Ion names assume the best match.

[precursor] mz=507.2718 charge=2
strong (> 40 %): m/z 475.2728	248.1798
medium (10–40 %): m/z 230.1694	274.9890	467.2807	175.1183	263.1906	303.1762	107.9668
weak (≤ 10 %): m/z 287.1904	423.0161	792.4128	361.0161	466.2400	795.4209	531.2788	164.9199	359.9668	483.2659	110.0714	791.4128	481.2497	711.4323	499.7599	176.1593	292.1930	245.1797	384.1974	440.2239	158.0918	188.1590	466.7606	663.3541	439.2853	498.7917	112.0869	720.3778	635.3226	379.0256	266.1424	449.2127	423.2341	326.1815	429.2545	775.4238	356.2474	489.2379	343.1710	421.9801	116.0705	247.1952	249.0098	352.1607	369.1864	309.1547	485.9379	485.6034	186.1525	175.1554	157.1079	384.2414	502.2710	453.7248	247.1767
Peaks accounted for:
- y1 +R, 175.1183
- y4 +PPN, 483.2659
- b1 +(+229.16)-G, 287.1904
- b2 +P, 384.2414
- b3 +M(+15.99), 531.2788
- y1-H2O, 157.1079
- y1-NH3, 158.0918
- y3-NH3, 369.1864
- y4-NH3, 466.2400
- y6-CH4SO, 663.3541
- b3-CH4SO, 467.2807
- b6-CH4SO, 775.4238
- a2, 356.2474
- p-CH4SO++, 475.2728
- imm. R-NH3, 112.0869
- whole tag, 230.1694
Hits:
1. (+229.16)-GPM(+15.99)PPNR 0.90
Chemical formula: C40[13C]4H73N12[15N]O12S; Calculated mass: 1012.5327 Da; Precursor mass error: -3.6 ppm; Intensity explained: 44%; Bonds covered: 4 of 6; Protein: Serrate RNA effector molecule homolog (Srrt, Q99MR6); Taxon: Mus musculus; Neutral mass: 1012.529 Da; Order taken from the database: P4-N6

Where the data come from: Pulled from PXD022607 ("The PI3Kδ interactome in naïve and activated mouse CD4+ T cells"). This sample is of Mus musculus origin. Conditions of this sample: material: CD4+ T cell blasts; extract: streptavidin affinity purification; mixed: p110δ-AviTag vs control pull-down, unstimulated vs TCR-stimulated. Cleaved with trypsin. MS2 spectra: HCD, acquired on Q Exactive Plus.